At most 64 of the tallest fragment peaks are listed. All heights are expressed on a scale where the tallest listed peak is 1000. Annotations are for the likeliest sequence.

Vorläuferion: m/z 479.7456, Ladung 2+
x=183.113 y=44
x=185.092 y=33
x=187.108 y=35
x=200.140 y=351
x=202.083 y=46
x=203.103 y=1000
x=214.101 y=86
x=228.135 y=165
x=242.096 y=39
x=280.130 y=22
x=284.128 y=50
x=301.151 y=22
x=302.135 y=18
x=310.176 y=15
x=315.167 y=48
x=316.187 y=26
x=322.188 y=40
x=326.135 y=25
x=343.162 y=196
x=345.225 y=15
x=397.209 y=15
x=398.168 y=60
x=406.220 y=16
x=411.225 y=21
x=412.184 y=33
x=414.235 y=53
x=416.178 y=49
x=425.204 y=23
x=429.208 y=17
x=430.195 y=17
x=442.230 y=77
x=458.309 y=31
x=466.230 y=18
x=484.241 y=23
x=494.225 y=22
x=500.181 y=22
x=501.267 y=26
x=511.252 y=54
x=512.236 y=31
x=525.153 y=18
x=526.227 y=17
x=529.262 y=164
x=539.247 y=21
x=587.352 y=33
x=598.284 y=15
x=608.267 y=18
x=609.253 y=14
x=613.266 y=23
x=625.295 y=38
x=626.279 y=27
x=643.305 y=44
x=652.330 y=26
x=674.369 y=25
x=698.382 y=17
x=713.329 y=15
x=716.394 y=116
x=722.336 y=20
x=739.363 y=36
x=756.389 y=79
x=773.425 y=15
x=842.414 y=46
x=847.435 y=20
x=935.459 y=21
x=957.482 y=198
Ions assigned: y2 +PS = 203.10, y3 +L = 316.19, b2 +NI = 228.14, b3 +D = 343.16, b4 +V = 442.23, b5 +S = 529.26, b6 +N = 643.31, b7 +L = 756.39, y2-H2O = 185.09, b3-NH3 = 326.14, b4-NH3 = 425.20, b5-H2O = 511.25, b5-NH3 = 512.24, b6-H2O = 625.30, b6-NH3 = 626.28, b7-NH3 = 739.36, a2 = 200.14, a3 = 315.17, a4 = 414.24, a5 = 501.27, int(VS) = 187.11, int(SN) = 202.08, int(DVS-H2O) = 284.13, int(VSN) = 301.15, int(DVS) = 302.14, int(DVSN) = 416.18
Interpretation: NIDVSNLPS (firm, 99%)
Elemental formula: C40H67N11O16 | Precursor mass error: -0.1 ppm | Intensity explained: 69% | Bond coverage: 6 of 8 | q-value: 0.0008 | Protein match: Suppressor protein STM1 (STM1, P39015) | Protein's organism: Saccharomyces cerevisiae | Termini: one end was not made by the enzyme | Residues whose order the peaks leave open: N1-I2, P8-S9

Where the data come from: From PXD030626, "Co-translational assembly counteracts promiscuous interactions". Species: Saccharomyces cerevisiae. Enzymatic digestion was performed using trypsin. The instrument used was Orbitrap Fusion Lumos. Note that fragments of known charge are reported as if singly charged.